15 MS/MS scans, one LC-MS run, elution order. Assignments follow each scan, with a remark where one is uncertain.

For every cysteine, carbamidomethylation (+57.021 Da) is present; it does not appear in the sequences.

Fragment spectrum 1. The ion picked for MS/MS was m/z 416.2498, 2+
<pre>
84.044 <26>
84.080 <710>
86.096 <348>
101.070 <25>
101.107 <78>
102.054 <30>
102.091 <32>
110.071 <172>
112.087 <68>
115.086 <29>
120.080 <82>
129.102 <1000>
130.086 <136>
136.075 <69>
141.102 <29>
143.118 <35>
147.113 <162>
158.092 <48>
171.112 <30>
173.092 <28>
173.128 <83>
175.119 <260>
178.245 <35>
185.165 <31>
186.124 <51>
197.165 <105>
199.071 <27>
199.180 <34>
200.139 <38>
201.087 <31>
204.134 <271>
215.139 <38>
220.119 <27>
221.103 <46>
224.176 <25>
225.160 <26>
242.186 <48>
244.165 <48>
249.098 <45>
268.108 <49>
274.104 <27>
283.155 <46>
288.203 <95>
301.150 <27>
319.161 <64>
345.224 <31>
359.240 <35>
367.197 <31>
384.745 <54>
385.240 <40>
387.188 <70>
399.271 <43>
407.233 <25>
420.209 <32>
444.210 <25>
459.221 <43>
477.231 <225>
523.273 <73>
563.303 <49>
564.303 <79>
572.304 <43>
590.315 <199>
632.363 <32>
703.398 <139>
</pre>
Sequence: KLIGTDGK [99%]
Monoisotopic mass: 830.4862 Da
Precursor mass error: -1.3 ppm
Peptide ends: one end was not made by the enzyme
Stretches of unproven order: none
Peak annotations: y1-H2O+ 129.102, K-NH3 immonium 84.080, L/I immonium 86.096, y2+ 204.134, y5+ 477.231, y6+ 590.315, y1+ 147.113, y7+ 703.398, y1-NH3+ 130.086, a1+ 101.107, int. IGTD 387.188, y3+ 319.161, y2-H2O+ 186.124, b2+ 242.186, y5-H2O+ 459.221, y6-H2O+ 572.304, y4+ 420.209, int. GTD 274.104, y3-H2O+ 301.150, b2-NH3+ 225.160, b2-H2O+ 224.176

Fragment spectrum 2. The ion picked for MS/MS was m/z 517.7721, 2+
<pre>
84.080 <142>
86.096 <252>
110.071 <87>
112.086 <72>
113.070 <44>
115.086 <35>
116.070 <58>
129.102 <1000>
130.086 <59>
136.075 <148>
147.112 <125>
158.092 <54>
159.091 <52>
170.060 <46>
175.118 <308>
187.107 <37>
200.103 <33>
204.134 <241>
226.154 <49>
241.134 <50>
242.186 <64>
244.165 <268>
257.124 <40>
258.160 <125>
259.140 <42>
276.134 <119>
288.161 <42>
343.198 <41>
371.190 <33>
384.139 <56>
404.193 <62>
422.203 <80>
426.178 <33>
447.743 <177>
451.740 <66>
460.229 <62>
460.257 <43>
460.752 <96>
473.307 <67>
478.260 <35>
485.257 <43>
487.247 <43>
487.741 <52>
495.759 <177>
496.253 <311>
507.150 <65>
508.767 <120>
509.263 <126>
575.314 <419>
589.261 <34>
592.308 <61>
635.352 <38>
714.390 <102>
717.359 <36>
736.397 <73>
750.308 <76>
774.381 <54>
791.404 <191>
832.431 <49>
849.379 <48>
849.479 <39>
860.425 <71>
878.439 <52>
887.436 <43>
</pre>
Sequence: [Delta:H(2)C(2)]-NYRPTTTR [85%]
Monoisotopic mass: 1033.5305 Da
Precursor mass error: -0.8 ppm
Stretches of unproven order: Y2-R3
Peak annotations: y5+ 575.314, y1+ 175.118, y7++ 447.743, Y immonium 136.075, prec-NH3++ 509.263, prec-H2O++ 508.767, a2+ 276.134, y6-NH3+ 714.390, b7-NH3++ 422.203, R-NH3 immonium 112.086, b7+ 860.425, b3+ 460.229, y1-NH3+ 158.092, a7+ 832.431, a1+ 113.070, y2-NH3+ 259.140, y5++ 288.161, y4+ 478.260, b6-H2O++ 371.190

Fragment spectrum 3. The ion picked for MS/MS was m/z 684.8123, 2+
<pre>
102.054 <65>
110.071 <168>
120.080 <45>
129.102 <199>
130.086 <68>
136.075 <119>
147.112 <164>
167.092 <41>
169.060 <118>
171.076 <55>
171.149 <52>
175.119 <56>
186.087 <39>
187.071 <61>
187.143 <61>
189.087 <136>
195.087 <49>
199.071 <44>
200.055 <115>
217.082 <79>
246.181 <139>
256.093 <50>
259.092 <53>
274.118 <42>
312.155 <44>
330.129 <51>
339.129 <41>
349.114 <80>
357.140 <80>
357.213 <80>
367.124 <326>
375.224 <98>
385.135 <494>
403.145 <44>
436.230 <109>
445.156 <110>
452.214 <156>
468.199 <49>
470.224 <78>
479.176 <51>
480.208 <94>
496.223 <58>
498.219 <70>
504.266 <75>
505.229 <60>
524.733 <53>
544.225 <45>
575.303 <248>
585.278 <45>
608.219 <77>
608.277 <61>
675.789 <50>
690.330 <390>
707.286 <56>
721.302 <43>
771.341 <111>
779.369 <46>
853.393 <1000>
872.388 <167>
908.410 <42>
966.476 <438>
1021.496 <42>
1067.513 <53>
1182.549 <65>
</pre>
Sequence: EGST[Formyl]IYDAEEVK [65%]; EGS[Formyl]TIYDAEEVK [20%]
Peak annotations, taking the likeliest candidate: y7+ 853.393, b4-H2O+ 385.135, y8+ 966.476, y6+ 690.330, y5+ 575.303, y1-H2O+ 129.102, y1+ 147.112, y2+ 246.181, int. ST[Formyl]-CO 189.087, Y immonium 136.075, b2-H2O+ 169.060, int. DAEE 445.156, y3+ 375.224, y3-H2O+ 357.213, int. ST[Formyl] 217.082, y4+ 504.266, b5-H2O+ 498.219, y1-NH3+ 130.086, a1+ 102.054, y10+ 1182.549, b2+ 187.071, int. EE 259.092, int. AEE 330.129, int. YDAE 479.176, b3-H2O+ 256.093, b4+ 403.145, int. ST[Formyl]-H2O 199.071

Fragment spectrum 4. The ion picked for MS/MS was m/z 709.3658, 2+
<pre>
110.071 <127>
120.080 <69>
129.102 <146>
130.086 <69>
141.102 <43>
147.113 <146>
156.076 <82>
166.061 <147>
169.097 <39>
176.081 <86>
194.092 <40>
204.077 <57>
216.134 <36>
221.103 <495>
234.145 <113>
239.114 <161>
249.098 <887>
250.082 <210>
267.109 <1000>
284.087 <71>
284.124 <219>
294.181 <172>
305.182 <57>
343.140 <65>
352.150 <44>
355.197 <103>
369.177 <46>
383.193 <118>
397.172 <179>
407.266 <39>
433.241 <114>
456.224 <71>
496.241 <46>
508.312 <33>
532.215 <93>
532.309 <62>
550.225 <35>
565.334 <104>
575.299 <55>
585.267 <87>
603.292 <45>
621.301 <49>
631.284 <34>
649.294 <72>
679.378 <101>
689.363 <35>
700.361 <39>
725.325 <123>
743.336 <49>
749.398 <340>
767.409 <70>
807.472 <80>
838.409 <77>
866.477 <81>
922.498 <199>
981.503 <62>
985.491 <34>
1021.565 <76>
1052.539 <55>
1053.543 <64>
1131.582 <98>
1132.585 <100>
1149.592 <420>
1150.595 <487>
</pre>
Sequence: N[Ammonia-loss]GELVDKFVGAASK [40%]
Peak annotations: y9+ 922.498, b4+ 397.172, y1-H2O+ 129.102, y1+ 147.113, y5+ 433.241, y2+ 234.145, y7+ 679.378, y8+ 807.472, y10+ 1021.565, b3+ 284.087, y1-NH3+ 130.086, F immonium 120.080, y6+ 532.309, y3+ 305.182, a4+ 369.177, b5+ 496.241, prec-H2O++ 700.361, y2-H2O+ 216.134, b9+ 985.491

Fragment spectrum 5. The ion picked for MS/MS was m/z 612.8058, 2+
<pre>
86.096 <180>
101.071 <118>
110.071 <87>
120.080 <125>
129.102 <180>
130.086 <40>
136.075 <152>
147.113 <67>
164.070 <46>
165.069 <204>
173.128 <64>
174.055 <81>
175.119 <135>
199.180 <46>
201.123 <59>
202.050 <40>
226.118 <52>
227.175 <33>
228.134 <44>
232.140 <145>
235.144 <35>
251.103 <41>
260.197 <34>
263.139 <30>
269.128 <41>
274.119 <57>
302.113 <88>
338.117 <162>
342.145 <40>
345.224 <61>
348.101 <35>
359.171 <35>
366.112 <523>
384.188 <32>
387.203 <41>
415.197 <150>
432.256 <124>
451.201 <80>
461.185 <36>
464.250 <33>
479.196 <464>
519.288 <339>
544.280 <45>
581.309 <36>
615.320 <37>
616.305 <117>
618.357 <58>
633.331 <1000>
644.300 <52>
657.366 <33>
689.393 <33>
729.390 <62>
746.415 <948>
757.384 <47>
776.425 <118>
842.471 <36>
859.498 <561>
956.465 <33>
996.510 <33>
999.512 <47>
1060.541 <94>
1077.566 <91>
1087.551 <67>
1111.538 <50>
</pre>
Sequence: M[Oxidation]W[Dioxidation]LINSSIGR [90%]
Monoisotopic mass: 1223.5969 Da
Precursor mass error: +0.2 ppm
Stretches of unproven order: none
Peak annotations: y6+ 633.331, y7+ 746.415, y8+ 859.498, b2+ 366.112, b3+ 479.196, y5+ 519.288, L/I immonium 86.096, a2+ 338.117, b3-CH4SO+ 415.197, y2+ 232.140, y1+ 175.119, y4+ 432.256, y6-NH3+ 616.305, y9-NH3+ 1060.541, y9+ 1077.566, b2-CH4SO+ 302.113, a3+ 451.201, int. SI-CO 173.128, y7-NH3+ 729.390, y3+ 345.224, int. SI 201.123, int. LI-CO 199.180, int. IN 228.134, y6-H2O+ 615.320, y8-NH3+ 842.471, b3-H2O+ 461.185, b2-H2O+ 348.101, int. LI 227.175

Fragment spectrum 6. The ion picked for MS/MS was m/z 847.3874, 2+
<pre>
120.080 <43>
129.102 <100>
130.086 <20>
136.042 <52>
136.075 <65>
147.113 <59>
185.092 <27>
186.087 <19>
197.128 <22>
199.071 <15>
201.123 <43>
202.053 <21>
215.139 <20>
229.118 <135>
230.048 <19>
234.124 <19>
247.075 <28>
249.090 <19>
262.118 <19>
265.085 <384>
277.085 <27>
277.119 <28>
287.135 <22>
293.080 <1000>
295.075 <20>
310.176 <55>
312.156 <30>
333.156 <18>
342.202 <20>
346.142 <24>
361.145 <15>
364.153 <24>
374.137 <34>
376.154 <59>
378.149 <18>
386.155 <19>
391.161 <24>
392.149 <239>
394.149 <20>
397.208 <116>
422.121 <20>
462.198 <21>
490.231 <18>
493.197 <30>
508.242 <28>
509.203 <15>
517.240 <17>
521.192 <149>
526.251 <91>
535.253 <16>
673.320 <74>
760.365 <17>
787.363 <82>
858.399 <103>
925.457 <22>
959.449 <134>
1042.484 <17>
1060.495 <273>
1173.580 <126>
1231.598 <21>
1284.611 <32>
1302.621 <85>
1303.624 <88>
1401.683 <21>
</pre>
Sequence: M[Dioxidation]EVEITTANFESYK [85%]
Monoisotopic mass: 1692.7553 Da
Precursor mass error: +2.9 ppm
Stretches of unproven order: M1-E2
Peak annotations: b2+ 293.080, a2+ 265.085, y9+ 1060.495, b3+ 392.149, b4+ 521.192, int. EV 229.118, y8+ 959.449, y10+ 1173.580, y3+ 397.208, y7+ 858.399, y1-H2O+ 129.102, y4+ 526.251, y11+ isotope 1303.624, y11+ 1302.621, y6+ 787.363, y5+ 673.320, Y immonium 136.075, y1+ 147.113, y2+ 310.176, a1+ 136.042, F immonium 120.080, int. EV-CO 201.123, b3-H2O+ 374.137, y11-H2O+ 1284.611, a4+ 493.197, int. FE 277.119, y4-H2O+ 508.242, int. NFE 391.161, a3+ 364.153, int. TAN 287.135, int. IT-H2O 197.128, y12+ 1401.683, int. ANFE 462.198, int. VEI 342.202, y1-NH3+ 130.086, int. IT 215.139, int. AN 186.087, int. NF-CO 234.124, int. NF 262.118, int. ANF 333.156, y9-H2O+ 1042.484

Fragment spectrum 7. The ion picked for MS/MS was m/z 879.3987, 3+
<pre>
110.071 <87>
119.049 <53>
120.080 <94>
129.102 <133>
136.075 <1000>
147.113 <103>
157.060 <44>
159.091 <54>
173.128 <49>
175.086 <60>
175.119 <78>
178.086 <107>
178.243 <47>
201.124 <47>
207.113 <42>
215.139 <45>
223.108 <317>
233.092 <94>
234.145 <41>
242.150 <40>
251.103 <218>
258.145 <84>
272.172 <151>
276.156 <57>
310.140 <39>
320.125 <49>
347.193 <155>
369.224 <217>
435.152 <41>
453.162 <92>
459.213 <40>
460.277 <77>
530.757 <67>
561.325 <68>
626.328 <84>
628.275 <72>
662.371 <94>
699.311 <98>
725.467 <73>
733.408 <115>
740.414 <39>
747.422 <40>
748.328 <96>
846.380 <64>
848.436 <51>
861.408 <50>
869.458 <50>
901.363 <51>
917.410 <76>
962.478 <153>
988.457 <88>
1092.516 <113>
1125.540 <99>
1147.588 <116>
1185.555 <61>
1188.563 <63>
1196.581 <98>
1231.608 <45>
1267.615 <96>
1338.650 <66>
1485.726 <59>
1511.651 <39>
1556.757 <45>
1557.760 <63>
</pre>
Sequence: YSSDPSE[Methyl]YHAFAAAYNDATTIAEK [85%]
Monoisotopic mass: 2635.1714 Da
Precursor mass error: +1.1 ppm
Stretches of unproven order: Y1-S2, S3-D4, P5-H9
Peak annotations: Y immonium 136.075, a2+ 223.108, b2+ 251.103, y3+ 347.193, y9+ 962.478, y1-H2O+ 129.102, y7+ 733.408, y20++ 1092.516, y1+ 147.113, y10+ 1125.540, int. PSE[Methyl]YHA 699.311, y11+ 1196.581, y12+ 1267.615, b2-H2O+ 233.092, F immonium 120.080, y6+ 662.371, b4+ 453.162, H immonium 110.071, y2-H2O+ 258.145, y4+ 460.277, int. PSE[Methyl]YH 628.275, y5+ 561.325, y13+ 1338.650, y15+ isotope 1557.760, y14+ 1485.726, y2+ 276.156, y8+ 848.436, b3-H2O+ 320.125, int. TI 215.139, y15+ 1556.757, b4-H2O+ 435.152, b14+ 1511.651, a3+ 310.140

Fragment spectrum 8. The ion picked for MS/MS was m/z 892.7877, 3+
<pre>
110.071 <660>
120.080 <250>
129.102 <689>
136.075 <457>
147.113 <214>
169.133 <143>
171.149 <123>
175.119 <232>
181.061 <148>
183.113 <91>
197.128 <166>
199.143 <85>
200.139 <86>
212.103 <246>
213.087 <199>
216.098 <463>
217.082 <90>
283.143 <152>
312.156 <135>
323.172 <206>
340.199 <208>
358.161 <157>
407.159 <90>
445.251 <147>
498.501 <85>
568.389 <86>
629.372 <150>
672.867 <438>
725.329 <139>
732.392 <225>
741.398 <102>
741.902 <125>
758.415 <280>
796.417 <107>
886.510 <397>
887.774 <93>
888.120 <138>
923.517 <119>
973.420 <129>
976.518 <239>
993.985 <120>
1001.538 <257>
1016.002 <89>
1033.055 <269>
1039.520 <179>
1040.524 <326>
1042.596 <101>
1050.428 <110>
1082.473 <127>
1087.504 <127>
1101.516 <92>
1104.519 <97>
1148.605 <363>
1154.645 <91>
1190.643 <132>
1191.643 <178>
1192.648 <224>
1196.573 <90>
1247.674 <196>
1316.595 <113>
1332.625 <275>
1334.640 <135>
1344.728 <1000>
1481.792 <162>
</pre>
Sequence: CEPN[Ammonia-loss]KLDELLHPVFDKEALAQAR [70%]
Peak annotations: y12+ 1344.728, H immonium 110.071, y12++ 672.867, y8+ 886.510, y10+ 1148.605, y7+ 758.415, b11+ 1332.625, y18++ 1033.055, y9+ 1001.538, F immonium 120.080, y17++ 976.518, y1+ 175.119, y13-H2O++ 732.392, int. PN[Ammonia-loss]K 323.172, y11+ 1247.674, int. PV 197.128, y13+ 1481.792, int. LDE 358.161, y6+ 629.372, y4+ 445.251, int. PV-CO 169.133, b6+ 725.329, b9+ 1082.473, y13++ isotope 741.902, y13++ 741.398

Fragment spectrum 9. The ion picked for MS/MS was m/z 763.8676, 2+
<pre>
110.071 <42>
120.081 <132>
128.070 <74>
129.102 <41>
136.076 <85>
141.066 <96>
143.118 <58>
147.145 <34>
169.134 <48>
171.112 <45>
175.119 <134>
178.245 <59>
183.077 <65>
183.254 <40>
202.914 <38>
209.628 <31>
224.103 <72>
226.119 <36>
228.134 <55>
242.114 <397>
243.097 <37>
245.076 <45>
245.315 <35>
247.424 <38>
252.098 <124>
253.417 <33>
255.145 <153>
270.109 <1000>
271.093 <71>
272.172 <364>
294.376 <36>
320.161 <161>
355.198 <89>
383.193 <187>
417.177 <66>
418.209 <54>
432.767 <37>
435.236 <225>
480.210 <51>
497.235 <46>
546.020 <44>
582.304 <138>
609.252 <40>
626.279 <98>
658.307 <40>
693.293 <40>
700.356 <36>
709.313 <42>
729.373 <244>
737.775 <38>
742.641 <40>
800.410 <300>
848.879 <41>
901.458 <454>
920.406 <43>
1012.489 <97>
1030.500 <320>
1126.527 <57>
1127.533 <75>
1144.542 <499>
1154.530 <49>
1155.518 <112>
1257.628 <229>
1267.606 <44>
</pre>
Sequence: [Delta:H(2)C(2)]-ENLNETAFFYPR [90%]
Monoisotopic mass: 1525.7201 Da
Precursor mass error: +0.3 ppm
Stretches of unproven order: E1-N2
Peak annotations: b2+ 270.109, y9+ 1144.542, y7+ 901.458, a2+ 242.114, y2+ 272.172, y8+ 1030.500, y6+ 800.410, y5+ 729.373, y10+ 1257.628, y3+ 435.236, b3+ 383.193, int. TAF 320.161, y2-NH3+ 255.145, y4+ 582.304, y1+ 175.119, F immonium 120.081, b2-H2O+ 252.098, b5+ 626.279, y8-H2O+ 1012.489, a3+ 355.198, Y immonium 136.076, y9-H2O+ isotope 1127.533, a1+ 128.070, y9-H2O+ 1126.527, int. NL 228.134, y3-NH3+ 418.209, b4-NH3+ 480.210, b4+ 497.235, b6-H2O+ 709.313, b5-NH3+ 609.252

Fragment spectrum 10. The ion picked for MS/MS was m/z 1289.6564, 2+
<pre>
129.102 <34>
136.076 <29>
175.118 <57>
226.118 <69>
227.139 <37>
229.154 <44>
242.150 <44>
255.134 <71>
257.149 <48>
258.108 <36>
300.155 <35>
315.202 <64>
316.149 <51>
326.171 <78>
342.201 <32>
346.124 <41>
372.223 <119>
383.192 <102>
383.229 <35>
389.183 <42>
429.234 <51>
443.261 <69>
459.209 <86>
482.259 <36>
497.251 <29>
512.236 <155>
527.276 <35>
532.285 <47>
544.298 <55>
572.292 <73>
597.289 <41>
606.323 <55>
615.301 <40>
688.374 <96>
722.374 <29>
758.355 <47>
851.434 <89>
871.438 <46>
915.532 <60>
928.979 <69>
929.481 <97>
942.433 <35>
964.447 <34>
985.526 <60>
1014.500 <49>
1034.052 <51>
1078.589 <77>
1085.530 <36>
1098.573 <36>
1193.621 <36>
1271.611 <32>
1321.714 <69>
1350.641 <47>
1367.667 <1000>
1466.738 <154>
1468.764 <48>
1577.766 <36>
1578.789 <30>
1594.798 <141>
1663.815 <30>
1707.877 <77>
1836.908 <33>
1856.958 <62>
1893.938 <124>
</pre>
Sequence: IE[Methyl]SDLLGELQVPANAYYGVQTQR [90%]
Monoisotopic mass: 2577.3075 Da
Precursor mass error: -3.6 ppm
Stretches of unproven order: I1-E2, S3-D4, P12-N14, G18-V19, Q20-Q22
Peak annotations: y12+ 1367.667, y13+ 1466.738, y14+ 1594.798, y17+ 1893.938, y6+ 688.374, y7+ 851.434, b4+ 459.209, b3-H2O+ 326.171, y15+ 1707.877, b5+ 572.292, y1+ 175.118, a5+ 544.298, int. SDLL 429.234, int. SDL 316.149, y8+ 1014.500, b2+ 257.149, y4+ 532.285, y12-NH3+ 1350.641, b8+ 871.438, int. LQ 242.150, a2+ 229.154, int. E[Methyl]SD 346.124, y9+ 1085.530, y14-NH3+ 1577.766, int. LGE 300.155, y16+ 1836.908, int. DLL 342.201, Y immonium 136.076

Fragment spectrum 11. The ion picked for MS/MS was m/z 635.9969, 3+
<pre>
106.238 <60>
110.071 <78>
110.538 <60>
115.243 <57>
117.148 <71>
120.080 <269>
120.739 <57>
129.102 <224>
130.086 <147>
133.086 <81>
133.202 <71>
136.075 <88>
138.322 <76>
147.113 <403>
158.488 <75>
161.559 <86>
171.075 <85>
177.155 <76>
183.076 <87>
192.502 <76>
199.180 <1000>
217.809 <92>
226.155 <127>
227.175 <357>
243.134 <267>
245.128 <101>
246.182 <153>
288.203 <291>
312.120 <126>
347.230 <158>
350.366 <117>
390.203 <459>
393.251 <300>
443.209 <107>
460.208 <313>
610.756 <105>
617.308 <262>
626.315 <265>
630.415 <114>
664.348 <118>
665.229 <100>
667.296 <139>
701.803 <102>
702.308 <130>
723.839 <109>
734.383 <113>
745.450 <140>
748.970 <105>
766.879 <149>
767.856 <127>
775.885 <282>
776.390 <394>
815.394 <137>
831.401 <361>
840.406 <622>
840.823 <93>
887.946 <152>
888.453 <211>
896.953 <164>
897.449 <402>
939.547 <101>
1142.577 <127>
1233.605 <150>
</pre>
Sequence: LLEAEVPEIEDGLISIK and a calcium ion in place of two protons (+37.947 Da), position not fixed by the fragments [90%]
Peak annotations: a2+ 199.180, y15++ 840.406, y1+ 147.113, y14++ isotope 776.390, y15-H2O++ 831.401, b2+ 227.175, y14++ 775.885, int. LE 243.134, y11++ 626.315, y11-H2O++ 617.308, y1-H2O+ 129.102, y16-H2O++ isotope 888.453, y16++ 896.953, y3+ 347.230, y16-H2O++ 887.946, y11-H2O+ 1233.605, y14-H2O++ 766.879, y1-NH3+ 130.086, y7+ 745.450, y6+ 630.415

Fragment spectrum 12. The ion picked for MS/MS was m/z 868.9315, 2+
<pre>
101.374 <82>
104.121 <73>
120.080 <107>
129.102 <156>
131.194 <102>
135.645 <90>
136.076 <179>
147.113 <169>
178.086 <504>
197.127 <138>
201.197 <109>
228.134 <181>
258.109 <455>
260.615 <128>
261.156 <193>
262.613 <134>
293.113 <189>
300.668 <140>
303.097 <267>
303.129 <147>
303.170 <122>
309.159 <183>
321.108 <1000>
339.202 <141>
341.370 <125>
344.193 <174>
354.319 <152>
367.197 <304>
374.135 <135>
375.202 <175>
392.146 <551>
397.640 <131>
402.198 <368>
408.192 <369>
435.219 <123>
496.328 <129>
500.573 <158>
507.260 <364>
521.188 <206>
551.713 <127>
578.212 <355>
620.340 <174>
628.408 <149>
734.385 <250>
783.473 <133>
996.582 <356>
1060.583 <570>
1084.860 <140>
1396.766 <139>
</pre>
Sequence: [Acetyl]-YDAEGVGGVLNIVM[Oxidation]NK [90%]
Monoisotopic mass: 1735.8451 Da
Precursor mass error: +1.9 ppm
Stretches of unproven order: Y1-D2, G7-L10
Peak annotations: b2+ 321.108, y10+ 1060.583, b3+ 392.146, a1+ 178.086, int. AEG 258.109, y3+ 408.192, y4+ 507.260, y10-CH4SO+ 996.582, b5+ 578.212, b2-H2O+ 303.097, y6+ 734.385, b4+ 521.188, y2+ 261.156, a2+ 293.113, int. LN 228.134, Y immonium 136.076, y3-CH4SO+ 344.193, y5+ 620.340, y1+ 147.113, y1-H2O+ 129.102, b3-H2O+ 374.135, y7-CH4SO+ 783.473

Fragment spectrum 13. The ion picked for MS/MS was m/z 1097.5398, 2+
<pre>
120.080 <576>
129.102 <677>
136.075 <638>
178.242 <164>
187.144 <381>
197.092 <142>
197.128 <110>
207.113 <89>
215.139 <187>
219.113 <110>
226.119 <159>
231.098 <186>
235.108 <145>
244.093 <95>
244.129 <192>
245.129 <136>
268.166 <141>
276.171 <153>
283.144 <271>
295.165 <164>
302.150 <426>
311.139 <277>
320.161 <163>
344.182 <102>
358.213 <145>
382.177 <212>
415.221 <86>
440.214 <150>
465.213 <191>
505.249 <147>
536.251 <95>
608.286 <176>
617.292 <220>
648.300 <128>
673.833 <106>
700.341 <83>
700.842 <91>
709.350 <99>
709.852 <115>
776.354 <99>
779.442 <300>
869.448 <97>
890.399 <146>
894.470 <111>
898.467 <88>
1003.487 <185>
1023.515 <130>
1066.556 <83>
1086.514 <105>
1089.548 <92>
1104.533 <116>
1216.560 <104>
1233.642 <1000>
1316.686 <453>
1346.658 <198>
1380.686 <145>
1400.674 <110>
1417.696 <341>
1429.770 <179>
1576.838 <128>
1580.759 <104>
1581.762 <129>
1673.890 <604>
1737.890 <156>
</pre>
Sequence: FKEQDQNLTEIAYFATIY [99%]
Monoisotopic mass: 2193.0630 Da
Precursor mass error: +0.9 ppm
Peptide ends: one end was not made by the enzyme
Stretches of unproven order: F1-K2, E3-D5, F14-T16, I17-Y18
Peak annotations: Y immonium 136.075, F immonium 120.080, int. FAT-H2O 302.150, b12+ 1417.696, b10++ 617.292, int. AYF 382.177, b11+ 1346.658, b8+ 1003.487, b10-H2O++ 608.286, y2+ 295.165, int. FAT 320.161, b2+ 276.171, b7+ 890.399, b13+ isotope 1581.762, b5+ 648.300, b9+ 1104.533, b12++ isotope 709.852, b12-NH3+ 1400.674, b11++ 673.833, b9-H2O+ 1086.514, b13+ 1580.759, int. LTE 344.182, b6+ 776.354, b12++ 709.350, b12-NH3++ 700.842, int. TEIA 415.221, b12-H2O++ 700.341

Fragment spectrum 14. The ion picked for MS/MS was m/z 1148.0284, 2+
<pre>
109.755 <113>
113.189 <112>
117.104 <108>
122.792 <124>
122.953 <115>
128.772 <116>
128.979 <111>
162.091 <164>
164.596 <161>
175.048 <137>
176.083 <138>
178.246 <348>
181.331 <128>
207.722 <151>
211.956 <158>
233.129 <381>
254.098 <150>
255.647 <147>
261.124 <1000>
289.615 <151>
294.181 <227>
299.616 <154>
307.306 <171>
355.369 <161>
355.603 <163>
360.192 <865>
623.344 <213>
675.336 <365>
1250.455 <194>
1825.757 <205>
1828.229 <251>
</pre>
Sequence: [Delta:H(2)C(2)]-YAVLSDILGDEDHLGDM[Oxidation]DFK [35%]
Peak annotations: b2+ 261.124, b3+ 360.192, a2+ 233.129, b6+ 675.336, y2+ 294.181, a1+ 162.091

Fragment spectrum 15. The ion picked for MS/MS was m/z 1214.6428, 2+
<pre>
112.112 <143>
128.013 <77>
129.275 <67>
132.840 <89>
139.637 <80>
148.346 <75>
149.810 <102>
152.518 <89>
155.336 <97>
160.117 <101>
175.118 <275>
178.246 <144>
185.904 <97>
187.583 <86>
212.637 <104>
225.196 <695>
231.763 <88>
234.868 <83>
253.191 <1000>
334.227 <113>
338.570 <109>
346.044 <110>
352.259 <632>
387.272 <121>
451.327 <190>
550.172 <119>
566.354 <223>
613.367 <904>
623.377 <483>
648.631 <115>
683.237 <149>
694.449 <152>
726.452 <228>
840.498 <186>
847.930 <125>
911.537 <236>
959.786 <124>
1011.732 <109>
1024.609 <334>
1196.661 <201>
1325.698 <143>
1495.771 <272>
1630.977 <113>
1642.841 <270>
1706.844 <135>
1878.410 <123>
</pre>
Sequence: [Delta:H(2)C(2)]-LIVVDGVFSM[Oxidation]EGDLANLPEIVR [90%]
Monoisotopic mass: 2427.2719 Da
Precursor mass error: -0.4 ppm
Stretches of unproven order: L1-I2, F8-M10, G12-D13, P18-E19, I20-V21
Peak annotations: b2+ 253.191, y5+ 613.367, a2+ 225.196, b3+ 352.259, b6+ 623.377, y9+ 1024.609, y1+ 175.118, y14-CH4SO+ 1495.771, y15-CH4SO+ 1642.841, y8+ 911.537, y6+ 726.452, b5+ 566.354, y11+ 1196.661, b4+ 451.327, y7+ 840.498, a1+ 112.112, y12+ 1325.698, y15+ 1706.844, y3+ 387.272

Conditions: The sample was obtained from Prevotella intermedia ATCC 25611 = DSM 20706. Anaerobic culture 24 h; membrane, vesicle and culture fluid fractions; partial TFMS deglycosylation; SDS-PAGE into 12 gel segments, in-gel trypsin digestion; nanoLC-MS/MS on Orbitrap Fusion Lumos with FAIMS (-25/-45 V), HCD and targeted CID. Conditions of this sample: strain: ATCC 25611; medium: brain-heart infusion and tryptic soy broth with hemin, vitamin K and cysteine; time: 24 h growth. Digestion enzyme: trypsin. MS used: Orbitrap Fusion Lumos.